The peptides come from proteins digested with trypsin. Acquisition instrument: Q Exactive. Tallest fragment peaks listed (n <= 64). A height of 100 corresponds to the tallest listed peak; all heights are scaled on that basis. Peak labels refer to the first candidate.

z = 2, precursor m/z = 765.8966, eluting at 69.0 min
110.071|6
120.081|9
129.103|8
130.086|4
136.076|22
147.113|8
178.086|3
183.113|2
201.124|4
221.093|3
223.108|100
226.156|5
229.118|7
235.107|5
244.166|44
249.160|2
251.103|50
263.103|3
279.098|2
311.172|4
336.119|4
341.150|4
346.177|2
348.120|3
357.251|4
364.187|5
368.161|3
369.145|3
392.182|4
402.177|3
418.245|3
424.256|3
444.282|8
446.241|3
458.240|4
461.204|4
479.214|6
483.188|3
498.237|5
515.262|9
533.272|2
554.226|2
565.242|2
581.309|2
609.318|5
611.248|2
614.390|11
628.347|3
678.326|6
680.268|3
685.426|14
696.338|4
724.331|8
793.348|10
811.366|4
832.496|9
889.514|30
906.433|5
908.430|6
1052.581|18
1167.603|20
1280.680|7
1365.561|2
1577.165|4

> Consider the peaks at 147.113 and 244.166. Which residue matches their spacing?
Subtraction gives 97.053, which matches the residue mass of proline (P) (97.053).

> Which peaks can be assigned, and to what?
  147.113 y1
  244.166 y2
  357.251 y3
  444.282 y4
  614.390 y6
  685.426 y7
  832.496 y8
  889.514 y9
  1052.581 y10
  1167.603 y11
  1280.680 y12
  251.103 b2
  364.187 b3
  479.214 b4
  129.103 y1-H2O
  130.086 y1-NH3
  226.156 y2-H2O
  346.177 b3-H2O
  461.204 b4-H2O
  223.108 a2
  183.113 LS-H2O internal
  201.124 LS internal
  221.093 YG internal
  229.118 LD internal
  279.098 DY internal
  336.119 DYG internal
  368.161 YGF internal
  392.182 YLD internal
  483.188 DYGF internal
  120.081 immonium F
  136.076 immonium Y

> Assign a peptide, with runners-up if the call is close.
SYLDYGFAGLSIPK [very high]

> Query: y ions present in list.
y1, y2, y3, y4, y6, y7, y8, y9, y10, y11 and y12.

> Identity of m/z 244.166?
The peak at m/z 244.166 comes from y2, that is, the last 2 residues (PK), charge 1+.

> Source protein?
Sugar ABC transporter substrate-binding protein (FUT82_05780, A0AAE6M7A2, Treponema phagedenis), residues 304 to 317.

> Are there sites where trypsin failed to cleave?
None.